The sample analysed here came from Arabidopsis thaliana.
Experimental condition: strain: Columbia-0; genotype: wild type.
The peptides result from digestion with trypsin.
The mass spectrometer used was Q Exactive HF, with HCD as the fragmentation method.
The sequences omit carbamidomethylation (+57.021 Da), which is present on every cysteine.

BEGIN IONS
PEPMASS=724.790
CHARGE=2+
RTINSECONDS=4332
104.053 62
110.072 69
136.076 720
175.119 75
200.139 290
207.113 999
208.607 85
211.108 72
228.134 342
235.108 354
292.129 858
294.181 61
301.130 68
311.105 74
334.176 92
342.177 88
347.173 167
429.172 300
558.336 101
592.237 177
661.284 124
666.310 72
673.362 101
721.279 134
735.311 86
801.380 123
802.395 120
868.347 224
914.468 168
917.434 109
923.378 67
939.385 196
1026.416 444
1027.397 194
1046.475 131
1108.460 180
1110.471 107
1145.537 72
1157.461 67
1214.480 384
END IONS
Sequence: AYGMSAFEYHGTD
Estimated probability: 0.99
Lower-ranked matches: none
Modifications: none
Monoisotopic mass: 1447.5714 Da
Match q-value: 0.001
Neutral mass: 1447.565 Da
Specificity: one end was not made by the enzyme
What each peak is: 429.172 = y4; 592.237 = y5; 721.279 = y6; 868.347 = y7; 939.385 = y8; 1026.416 = y9; 235.108 = b2; 292.129 = b3; 207.113 = a2; 301.130 = internal YH; 104.053 = immonium M; 110.072 = immonium H; 136.076 = immonium Y